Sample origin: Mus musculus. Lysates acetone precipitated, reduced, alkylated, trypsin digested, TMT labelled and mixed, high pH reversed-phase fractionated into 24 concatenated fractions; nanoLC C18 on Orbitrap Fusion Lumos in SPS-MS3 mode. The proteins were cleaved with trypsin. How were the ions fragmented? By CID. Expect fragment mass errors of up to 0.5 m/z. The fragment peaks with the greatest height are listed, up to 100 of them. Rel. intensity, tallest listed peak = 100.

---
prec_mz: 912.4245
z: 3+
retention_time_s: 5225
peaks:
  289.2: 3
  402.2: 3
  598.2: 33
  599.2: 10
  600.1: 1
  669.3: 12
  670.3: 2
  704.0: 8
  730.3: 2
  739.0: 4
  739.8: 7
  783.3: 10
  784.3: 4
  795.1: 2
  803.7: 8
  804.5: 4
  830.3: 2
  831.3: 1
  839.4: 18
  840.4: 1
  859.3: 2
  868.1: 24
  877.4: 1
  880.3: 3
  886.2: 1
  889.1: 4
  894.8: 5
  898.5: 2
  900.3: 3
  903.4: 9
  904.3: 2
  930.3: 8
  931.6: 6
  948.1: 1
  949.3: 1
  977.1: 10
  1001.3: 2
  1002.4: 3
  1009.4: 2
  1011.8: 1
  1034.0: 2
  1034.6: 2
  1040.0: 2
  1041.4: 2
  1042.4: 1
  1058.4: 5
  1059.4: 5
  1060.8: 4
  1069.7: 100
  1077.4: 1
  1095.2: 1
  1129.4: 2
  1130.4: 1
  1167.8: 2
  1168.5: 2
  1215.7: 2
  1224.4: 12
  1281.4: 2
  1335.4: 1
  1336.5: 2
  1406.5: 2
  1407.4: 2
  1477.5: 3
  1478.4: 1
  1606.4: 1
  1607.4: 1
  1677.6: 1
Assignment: (+229.16)-SDSENGEEEEAAEAGAFNAPVINR (0.99)
Theoretical neutral mass: 2734.2521 Da
Mass error: -0.2 ppm
Explained intensity: 74%
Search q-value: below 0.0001
Source protein: cAMP-dependent protein kinase type II-beta regulatory subunit (Prkar2b, P31324)
Position in protein: 83-106
Stretches of unproven order: S1-E10, P20-V21, N23-R24
Explained peaks:
b19++: 1069.7
y5+: 598.2
b15++: 868.1
b14++: 839.4
b22++: 1224.4
y6+: 669.3
y5+ M+1: 599.2
b17++: 977.1
y7+: 783.3
b16++: 903.4
y8+ or b7-H2O+: 930.3
b11++: 704.0
b13++: 803.7
y10+: 1058.4
y7+ M+1: 784.3
b12+: 1477.5
y3+: 402.2
y6+ M+1: 670.3
y10-NH3+: 1041.4
y10-NH3+ M+1: 1042.4
b12+ M+1: 1478.4
b10+: 1335.4
b14+: 1677.6